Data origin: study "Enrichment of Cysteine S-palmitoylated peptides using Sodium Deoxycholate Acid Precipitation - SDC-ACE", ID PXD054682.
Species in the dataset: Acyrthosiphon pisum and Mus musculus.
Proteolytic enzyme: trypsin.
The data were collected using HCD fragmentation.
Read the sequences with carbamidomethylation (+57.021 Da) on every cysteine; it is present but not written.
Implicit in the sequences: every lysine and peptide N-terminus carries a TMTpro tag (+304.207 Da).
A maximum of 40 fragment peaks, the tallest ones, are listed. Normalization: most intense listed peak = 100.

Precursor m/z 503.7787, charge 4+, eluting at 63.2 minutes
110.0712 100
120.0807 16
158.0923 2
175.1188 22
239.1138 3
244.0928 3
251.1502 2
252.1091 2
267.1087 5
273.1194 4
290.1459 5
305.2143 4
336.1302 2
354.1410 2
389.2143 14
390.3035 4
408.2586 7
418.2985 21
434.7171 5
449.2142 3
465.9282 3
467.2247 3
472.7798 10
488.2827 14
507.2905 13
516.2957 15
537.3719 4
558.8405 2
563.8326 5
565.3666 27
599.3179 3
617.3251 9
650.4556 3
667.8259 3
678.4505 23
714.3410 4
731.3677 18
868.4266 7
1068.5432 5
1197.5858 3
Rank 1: LFLHESIHNEVVDR (0.99)
Mods: only the fixed ones; Theoretical neutral mass: 2011.0812 Da; Precursor mass error: +2.2 ppm; Intensity explained: 99%; Bond coverage: 13 of 13; Source protein: Alpha-aminoadipic semialdehyde dehydrogenase (Aldh7a1, Q9DBF1); Residues: 336-349; Observed mass: 2011.086 Da; Order taken from the database: none
Identified fragments:
mz,ion
175.1188,y1
290.1459,y2
389.2143,y3
488.2827,y4
617.3251,y5
731.3677,y6
868.4266,y7
434.7171,y7++
1068.5432,y9
1197.5858,y10
667.8259,y11++
418.2985,b1
565.3666,b2
678.4505,b3
408.2586,b4++
472.7798,b5++
516.2957,b6++
465.9282,b9+++
158.0923,y1-NH3
273.1194,y2-NH3
599.3179,y5-H2O
714.3410,y6-NH3
507.2905,b6-H2O++
563.8326,b7-H2O++
390.3035,a1
537.3719,a2
650.4556,a3
239.1138,internal HE-CO
244.0928,internal NE
251.1502,internal LH
252.1091,internal HN
267.1087,internal HE
336.1302,internal HES-H2O
354.1410,internal HES
467.2247,internal LHES
110.0712,H immonium
120.0807,F immonium
305.2143,cleaved tag